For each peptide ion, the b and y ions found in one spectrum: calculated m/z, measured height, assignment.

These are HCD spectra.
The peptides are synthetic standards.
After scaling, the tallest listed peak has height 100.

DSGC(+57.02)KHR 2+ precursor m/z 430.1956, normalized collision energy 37
175.1190	100 y1
203.0663	11 b2
300.6554	13 y4(2+)
312.1779	64 y2
329.1661	29 y5(2+)
372.6821	35 y6(2+)
440.2728	42 y3
600.3035	21 y4
657.3250	47 y5
744.3570	8 y6

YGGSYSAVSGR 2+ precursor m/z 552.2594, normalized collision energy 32
175.1190	4 y1
221.0921	43 b2
232.1404	6 y2
278.1135	18 b3
319.1725	27 y3
365.1456	11 b4
370.1903	2 y7(2+)
418.2408	26 y4
489.2780	41 y5
528.2089	2 b5
576.3100	100 y6
739.3734	54 y7
826.4053	24 y8
883.4268	54 y9
940.4483	82 y10

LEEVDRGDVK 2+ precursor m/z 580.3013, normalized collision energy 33
147.1128	56 y1
243.1339	24 b2
246.1812	100 y2
394.7167	2 y7(2+)
418.2296	1 y4
457.7143	2 b8(2+)
459.2380	8 y8(2+)
471.2449	1 b4
523.7593	11 y9(2+)
574.3307	8 y5
586.2719	1 b5
689.3577	8 y6
742.3730	1 b6
788.4261	79 y7
799.3945	2 b7
914.4214	66 b8
917.4687	87 y8
1013.4898	8 b9
1046.5112	9 y9

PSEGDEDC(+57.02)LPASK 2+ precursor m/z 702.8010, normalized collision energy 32
147.1128	9 y1
185.0921	29 b2
234.1448	22 y2
305.1819	10 y3
314.1347	10 b3
371.1561	3 b4
402.2347	100 y4
486.1831	16 b5
515.3188	7 y5
610.7586	2 y11(2+)
615.2256	6 b6
654.2747	2 y12(2+)
675.3494	14 y6
730.2526	9 b7
790.3763	15 y7
890.2833	5 b8
919.4189	15 y8
1003.3673	10 b9
1034.4459	10 y9
1091.4674	31 y10
1100.4200	1 b10
1171.4572	2 b11
1220.5100	23 y11
1307.5420	35 y12

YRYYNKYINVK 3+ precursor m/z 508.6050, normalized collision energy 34
147.1128	100 y1
246.1812	30 y2
320.1717	36 b2
360.2242	50 y3
382.7369	13 y6(2+)
473.3082	65 y4
483.2350	31 b3
526.2534	30 b7(2+)
636.3715	80 y5
646.2984	58 b4
689.3511	10 b10(2+)
760.3413	59 b5
764.4665	15 y6
888.4363	31 b6
1051.4996	10 b7